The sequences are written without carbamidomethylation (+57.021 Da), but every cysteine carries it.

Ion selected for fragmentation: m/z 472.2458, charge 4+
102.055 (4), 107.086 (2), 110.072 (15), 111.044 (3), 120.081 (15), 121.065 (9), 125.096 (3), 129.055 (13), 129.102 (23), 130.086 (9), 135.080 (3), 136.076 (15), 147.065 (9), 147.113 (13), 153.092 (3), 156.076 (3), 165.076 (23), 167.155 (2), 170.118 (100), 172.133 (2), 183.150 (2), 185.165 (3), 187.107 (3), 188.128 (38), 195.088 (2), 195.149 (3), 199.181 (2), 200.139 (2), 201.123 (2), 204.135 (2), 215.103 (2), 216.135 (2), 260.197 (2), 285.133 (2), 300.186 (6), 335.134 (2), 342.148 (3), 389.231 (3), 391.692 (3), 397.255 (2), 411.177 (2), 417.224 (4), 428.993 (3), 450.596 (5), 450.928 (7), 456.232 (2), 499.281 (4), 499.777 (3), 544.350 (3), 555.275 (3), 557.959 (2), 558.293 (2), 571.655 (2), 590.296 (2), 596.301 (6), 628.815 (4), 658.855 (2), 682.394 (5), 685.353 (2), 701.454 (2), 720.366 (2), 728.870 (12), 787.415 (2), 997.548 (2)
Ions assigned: y1-18 = 129.102; F immonium = 120.081; Y immonium = 136.076; H immonium = 110.072; y1 = 147.113; y12^2 = 728.870; y1-17 = 130.086; y15^3 = 596.301; y10^2 = 628.815; y9^2 = 555.275; a2 = 187.107; y14^3 M+1 = 558.293; y11^2 = 685.353; b2 = 215.103; y14^3 = 557.959; y2 = 204.135
Matches: {"VDSKSLFHYRQYSAGK": "99%"}
Modified residues: none
Molecular formula: C85H128N24O25
Monoisotopic mass: 1884.9482 Da
Precursor error: +3.1 ppm
Share of listed intensity explained: 29%
Backbone bonds with an ion: 8 of 15
Observed mass: 1884.954 Da

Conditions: The sample material stems from Homo sapiens. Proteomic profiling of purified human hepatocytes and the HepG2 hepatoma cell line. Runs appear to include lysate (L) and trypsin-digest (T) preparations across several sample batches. Recorded for this sample: method: Q Exactive, LC-MS/MS. Digest: trypsin. Acquired with HCD fragmentation.